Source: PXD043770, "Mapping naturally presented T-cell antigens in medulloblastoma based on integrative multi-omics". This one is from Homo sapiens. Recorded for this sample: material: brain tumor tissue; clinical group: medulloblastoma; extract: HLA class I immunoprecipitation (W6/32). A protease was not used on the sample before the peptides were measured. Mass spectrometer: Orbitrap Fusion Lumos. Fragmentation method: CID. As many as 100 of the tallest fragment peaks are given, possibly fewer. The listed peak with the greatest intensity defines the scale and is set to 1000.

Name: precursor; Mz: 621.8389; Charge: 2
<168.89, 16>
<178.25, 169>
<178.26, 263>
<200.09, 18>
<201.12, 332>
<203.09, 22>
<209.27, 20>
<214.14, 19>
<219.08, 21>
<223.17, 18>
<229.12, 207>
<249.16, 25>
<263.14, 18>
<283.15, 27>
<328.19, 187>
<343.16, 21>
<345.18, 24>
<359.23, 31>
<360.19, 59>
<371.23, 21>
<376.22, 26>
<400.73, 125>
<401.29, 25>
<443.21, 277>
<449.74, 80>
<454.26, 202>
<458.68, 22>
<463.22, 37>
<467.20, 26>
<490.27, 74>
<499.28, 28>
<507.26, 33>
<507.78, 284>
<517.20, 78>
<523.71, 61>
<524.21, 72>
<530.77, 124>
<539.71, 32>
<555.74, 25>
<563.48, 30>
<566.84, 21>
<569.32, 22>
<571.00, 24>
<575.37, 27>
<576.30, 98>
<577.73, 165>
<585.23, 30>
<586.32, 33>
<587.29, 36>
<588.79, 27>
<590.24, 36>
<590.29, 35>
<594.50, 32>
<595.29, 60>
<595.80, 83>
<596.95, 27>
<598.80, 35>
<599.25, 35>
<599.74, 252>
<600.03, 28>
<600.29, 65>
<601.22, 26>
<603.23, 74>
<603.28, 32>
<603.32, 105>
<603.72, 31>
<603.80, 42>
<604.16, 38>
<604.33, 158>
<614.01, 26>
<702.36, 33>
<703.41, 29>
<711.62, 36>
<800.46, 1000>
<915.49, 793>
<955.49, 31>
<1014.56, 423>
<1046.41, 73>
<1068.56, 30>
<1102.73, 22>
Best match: DIVDPSNTLLR (99%)
Chemical formula: C53H91N15O19; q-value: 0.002; Protein match: FYVE, RhoGEF and PH domain-containing protein 2 (FGD2, Q7Z6J4); Position in protein: 312-322; Observed mass: 1241.663 Da
Fragment ions:
201.12 a2
229.12 b2
328.19 b3
400.73 y7++
401.29 y3
443.21 b4
507.78 y9++
703.41 y6
800.46 y7
915.49 y8
1014.56 y9
1068.56 b10